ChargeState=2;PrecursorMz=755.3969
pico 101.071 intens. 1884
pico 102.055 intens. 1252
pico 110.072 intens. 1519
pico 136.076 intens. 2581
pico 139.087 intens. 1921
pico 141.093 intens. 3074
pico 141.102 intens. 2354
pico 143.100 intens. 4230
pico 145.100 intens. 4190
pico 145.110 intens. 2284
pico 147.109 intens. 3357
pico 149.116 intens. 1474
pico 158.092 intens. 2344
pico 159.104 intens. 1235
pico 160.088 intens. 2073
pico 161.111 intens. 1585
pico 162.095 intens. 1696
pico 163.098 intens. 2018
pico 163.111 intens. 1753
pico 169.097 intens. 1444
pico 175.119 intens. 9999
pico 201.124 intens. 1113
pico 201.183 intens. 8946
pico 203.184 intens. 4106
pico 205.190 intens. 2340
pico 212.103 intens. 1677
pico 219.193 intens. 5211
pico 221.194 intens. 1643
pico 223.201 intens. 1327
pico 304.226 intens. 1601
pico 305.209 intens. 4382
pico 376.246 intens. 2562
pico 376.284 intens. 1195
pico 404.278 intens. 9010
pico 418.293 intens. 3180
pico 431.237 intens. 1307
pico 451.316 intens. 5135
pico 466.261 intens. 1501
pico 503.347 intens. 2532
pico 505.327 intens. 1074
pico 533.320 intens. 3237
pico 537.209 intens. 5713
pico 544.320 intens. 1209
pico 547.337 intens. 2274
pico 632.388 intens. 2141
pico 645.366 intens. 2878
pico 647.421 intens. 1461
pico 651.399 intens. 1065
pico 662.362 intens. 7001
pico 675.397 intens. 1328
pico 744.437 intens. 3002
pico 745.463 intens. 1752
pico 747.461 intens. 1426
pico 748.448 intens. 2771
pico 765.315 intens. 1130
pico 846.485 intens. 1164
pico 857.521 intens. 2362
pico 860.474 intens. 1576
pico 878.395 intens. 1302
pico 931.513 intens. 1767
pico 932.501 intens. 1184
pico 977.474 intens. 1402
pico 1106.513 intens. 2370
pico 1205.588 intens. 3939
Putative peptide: (+304.21)-VEVILDC(+57.02)SDR
Confidence: 0.99
Mods: an iTRAQ 8-plex tag on the N-terminus and carbamidomethylation on C7
Chemical formula: C56[13C]7H108N17[15N]O22S
Calculated mass: 1508.7811 Da
Precursor mass error: -1.3 ppm
Explained intensity: 28%
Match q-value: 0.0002
From protein: Synaptopodin-2 (SYNPO2, Q9UMS6)
Protein positions: 284-293
Organism: Homo sapiens
Observed mass: 1508.779 Da
Annotation:
Imm-E	102.055
y1-NH3	158.092
y1	175.119
cleaved tag	305.209
a1	376.284
b1	404.278
a2	505.327
b2	533.320
y4	537.209
b3	632.388
b4	745.463
y6	765.315
y7	878.395
y8	977.474
y9	1106.513

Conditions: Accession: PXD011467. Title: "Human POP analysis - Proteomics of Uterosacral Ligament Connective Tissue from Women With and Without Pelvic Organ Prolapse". Sample organism: Homo sapiens. Conditions of this sample: material: uterosacral ligament connective tissue. The enzyme used for digestion was trypsin. Spectra from Q Exactive.